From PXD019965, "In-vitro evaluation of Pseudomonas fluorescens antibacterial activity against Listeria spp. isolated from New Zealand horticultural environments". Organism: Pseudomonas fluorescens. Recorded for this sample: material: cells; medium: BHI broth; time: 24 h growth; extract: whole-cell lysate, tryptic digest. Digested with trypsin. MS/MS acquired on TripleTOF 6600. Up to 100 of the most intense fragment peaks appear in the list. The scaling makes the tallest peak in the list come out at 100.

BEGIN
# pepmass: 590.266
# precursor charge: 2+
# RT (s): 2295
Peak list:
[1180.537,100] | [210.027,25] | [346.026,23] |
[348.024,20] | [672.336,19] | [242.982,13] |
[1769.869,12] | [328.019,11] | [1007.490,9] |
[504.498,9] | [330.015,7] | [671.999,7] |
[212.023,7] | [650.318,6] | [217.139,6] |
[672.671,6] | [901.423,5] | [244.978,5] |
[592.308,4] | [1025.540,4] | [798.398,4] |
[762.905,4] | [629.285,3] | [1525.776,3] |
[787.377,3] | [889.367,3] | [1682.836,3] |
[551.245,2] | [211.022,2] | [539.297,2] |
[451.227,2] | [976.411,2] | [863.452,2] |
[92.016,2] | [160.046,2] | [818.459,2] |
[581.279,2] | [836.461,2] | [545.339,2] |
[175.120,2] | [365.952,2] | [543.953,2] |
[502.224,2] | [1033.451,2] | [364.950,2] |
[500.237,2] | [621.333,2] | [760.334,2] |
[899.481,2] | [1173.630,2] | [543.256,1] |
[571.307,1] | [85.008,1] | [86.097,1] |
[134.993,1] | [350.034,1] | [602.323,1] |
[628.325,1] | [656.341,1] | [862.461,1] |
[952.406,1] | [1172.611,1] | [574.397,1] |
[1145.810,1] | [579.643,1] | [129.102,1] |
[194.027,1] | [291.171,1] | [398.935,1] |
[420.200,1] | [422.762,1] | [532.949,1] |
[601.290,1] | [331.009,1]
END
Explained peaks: y3 291.17, y5 551.25, y6 650.32, y7 787.38, y8 901.42, b5 629.29, b6 760.33, b7 889.37, b8 976.41, y1-H2O 129.10, a5 601.29
Call: FMNHVMESGK, strong
Mods: none
Cleavages seen: 7 of 9
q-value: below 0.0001
Precursor neutral mass: 1178.517 Da
Residues whose order the peaks leave open: F1-M2, G9-K10